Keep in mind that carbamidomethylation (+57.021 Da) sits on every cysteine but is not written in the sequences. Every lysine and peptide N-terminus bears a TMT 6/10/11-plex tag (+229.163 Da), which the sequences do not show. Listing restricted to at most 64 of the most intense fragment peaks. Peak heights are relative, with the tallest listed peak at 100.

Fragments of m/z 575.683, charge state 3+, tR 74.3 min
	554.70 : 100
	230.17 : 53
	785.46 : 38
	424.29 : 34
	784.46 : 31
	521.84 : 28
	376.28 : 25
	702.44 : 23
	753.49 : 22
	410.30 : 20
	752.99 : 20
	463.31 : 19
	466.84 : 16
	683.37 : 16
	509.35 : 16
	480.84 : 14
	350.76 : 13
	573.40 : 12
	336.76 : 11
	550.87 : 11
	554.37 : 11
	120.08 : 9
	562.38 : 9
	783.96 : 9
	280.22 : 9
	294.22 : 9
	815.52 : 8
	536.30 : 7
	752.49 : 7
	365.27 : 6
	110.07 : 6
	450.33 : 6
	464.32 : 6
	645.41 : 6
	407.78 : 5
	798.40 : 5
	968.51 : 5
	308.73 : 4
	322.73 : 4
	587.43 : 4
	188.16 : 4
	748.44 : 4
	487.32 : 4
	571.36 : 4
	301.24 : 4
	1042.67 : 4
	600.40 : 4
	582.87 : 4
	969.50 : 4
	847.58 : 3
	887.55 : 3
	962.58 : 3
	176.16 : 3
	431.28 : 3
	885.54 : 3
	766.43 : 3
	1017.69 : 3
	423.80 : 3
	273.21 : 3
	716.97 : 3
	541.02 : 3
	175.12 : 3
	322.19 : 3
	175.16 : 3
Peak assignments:
376.28,y(1) +K
536.30,y(2) +C
683.37,y(3) +F
798.40,y(4) +D
968.51,y(6) +GL
322.73,b(2)²⁺ +GK
407.78,b(4)²⁺ +IG
464.32,b(5)²⁺ +L
1042.67,b(6) +D
521.84,b(6)²⁺
120.08,imm(F)
230.17,intact tag
Peptide call: GKIGLDFCK
Est. probability: 0.95
Alternatives: KGIGLDFCK (confidence 0.05)
The peaks leave doubt about the order of one residue pair.
Order not shown by the fragments: G1-K2

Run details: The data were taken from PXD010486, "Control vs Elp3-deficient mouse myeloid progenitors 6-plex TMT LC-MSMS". Material from Mus musculus was analysed. Sample conditions: material: bone marrow myeloid progenitor cells (Lineage- Sca1- Kit+); genotypes mixed: control (Elp3 floxed) and Elp3-deficient (Elp3 floxed vav-iCre), 3 each. Proteolysis: trypsin. Instrument for these spectra: Q Exactive.